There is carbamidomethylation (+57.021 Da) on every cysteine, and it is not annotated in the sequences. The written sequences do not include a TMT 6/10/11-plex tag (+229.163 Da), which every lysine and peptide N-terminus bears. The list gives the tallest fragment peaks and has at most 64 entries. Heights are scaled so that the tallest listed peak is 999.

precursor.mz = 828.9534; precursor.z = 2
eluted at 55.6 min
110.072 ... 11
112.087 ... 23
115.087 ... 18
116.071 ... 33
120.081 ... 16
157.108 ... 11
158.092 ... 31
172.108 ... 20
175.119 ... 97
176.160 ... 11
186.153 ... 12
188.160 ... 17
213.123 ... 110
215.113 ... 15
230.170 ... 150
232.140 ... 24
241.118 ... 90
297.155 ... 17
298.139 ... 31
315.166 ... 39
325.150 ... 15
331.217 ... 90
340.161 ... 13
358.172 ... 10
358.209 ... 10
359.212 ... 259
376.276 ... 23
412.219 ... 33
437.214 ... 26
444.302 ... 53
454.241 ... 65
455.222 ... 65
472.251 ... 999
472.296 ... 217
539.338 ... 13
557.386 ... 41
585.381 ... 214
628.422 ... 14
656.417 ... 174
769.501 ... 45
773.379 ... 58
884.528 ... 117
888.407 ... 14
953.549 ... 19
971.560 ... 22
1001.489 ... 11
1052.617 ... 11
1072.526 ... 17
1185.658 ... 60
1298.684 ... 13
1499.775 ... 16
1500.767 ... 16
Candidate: ELLALDSVDPE(me)GR (90%)
PTMs: methylation on E11 | Calculated monoisotopic mass: 1655.8933 Da | Explained intensity: 90% | Backbone bonds with an ion: 10 of 12 | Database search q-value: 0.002 | Residues whose order the peaks leave open: V8-D9, P10-E11
Fragment annotation: 112.087 -> Imm-R-17, 157.108 -> y(1)-18, 158.092 -> y(1)-17, 175.119 -> y(1), 213.123 -> PE(me)-28 internal, 215.113 -> y(2)-17, 230.170 -> tag ion, 232.140 -> y(2), 241.118 -> PE(me) internal, 298.139 -> PE(me)G internal, 331.217 -> a(1), 358.172 -> y(3)-17, 359.212 -> b(1), 444.302 -> a(2), 454.241 -> y(4)-18, 455.222 -> y(4)-17, 472.251 -> y(4), 472.296 -> b(2), 557.386 -> a(3), 585.381 -> b(3), 628.422 -> a(4), 656.417 -> b(4), 769.501 -> b(5), 773.379 -> y(7), 884.528 -> b(6), 888.407 -> y(8), 953.549 -> b(7)-18, 971.560 -> b(7), 1001.489 -> y(9), 1052.617 -> b(8)-18, 1072.526 -> y(10), 1185.658 -> b(9), 1298.684 -> y(12)

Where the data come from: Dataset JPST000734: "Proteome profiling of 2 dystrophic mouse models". This sample is of Mus musculus origin. Protease for the digest: trypsin. The instrument was Q Exactive, and the fragmentation method was HCD.